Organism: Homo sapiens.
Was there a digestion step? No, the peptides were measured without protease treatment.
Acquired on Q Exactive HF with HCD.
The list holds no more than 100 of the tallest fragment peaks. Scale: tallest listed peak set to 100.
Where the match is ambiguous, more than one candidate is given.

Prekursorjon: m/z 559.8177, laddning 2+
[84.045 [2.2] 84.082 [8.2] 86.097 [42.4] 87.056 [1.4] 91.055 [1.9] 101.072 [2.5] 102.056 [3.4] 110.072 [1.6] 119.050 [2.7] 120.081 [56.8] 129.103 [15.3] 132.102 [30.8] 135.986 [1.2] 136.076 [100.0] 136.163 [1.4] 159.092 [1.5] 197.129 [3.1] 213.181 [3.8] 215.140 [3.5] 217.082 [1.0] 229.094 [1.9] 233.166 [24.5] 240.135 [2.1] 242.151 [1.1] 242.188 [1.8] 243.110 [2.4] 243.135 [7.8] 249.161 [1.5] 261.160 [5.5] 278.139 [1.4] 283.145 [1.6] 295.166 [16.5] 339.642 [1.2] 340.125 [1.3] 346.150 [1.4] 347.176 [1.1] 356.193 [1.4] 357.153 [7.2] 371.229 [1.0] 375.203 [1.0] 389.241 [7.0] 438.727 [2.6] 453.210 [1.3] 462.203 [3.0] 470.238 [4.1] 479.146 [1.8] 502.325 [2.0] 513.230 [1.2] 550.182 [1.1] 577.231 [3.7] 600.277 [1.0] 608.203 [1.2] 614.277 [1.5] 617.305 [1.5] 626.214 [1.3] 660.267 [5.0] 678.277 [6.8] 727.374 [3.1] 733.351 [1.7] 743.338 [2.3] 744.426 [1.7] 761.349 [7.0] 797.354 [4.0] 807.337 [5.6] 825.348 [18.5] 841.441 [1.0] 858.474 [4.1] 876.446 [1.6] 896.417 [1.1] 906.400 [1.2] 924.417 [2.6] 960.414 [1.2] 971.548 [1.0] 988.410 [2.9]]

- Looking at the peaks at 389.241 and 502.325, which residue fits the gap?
  Here the gap is 113.084, a match for leucine or isoleucine (L/I) with its residue mass of 113.084.

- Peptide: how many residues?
  It contains 9 residues.

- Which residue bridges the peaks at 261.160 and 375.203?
  Gap of 114.043 observed, consistent with residue mass 114.043 for asparagine (N).

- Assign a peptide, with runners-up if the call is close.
  FLNNQIKEL
Match confidence: highly likely, 90%
Lower-ranked matches: IFNNQLKEL [less likely, 5%]

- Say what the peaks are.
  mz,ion
84.045,imm(E-H2O)
84.082,imm(K-NH3)
86.097,imm(L/I)
87.056,imm(N)
101.072,imm(Q)
102.056,imm(E)
120.081,imm(F)
132.102,y1
233.166,a2
243.135,y2-H2O
261.160,b2
356.193,internal-NQI
357.153,internal-NNQ
371.229,y3-H2O
375.203,b3
389.241,y3
470.238,internal-LNNQ
502.325,y4
600.277,b5-NH3
617.305,b5
744.426,y6
971.548,y8
Likely interfering peptide: KAM[Oxidation]DDTFYL [z=2] - y2 295.166, b3 347.176, b4 462.203, b5 577.231, b6 678.277, b7 825.348, b8 988.410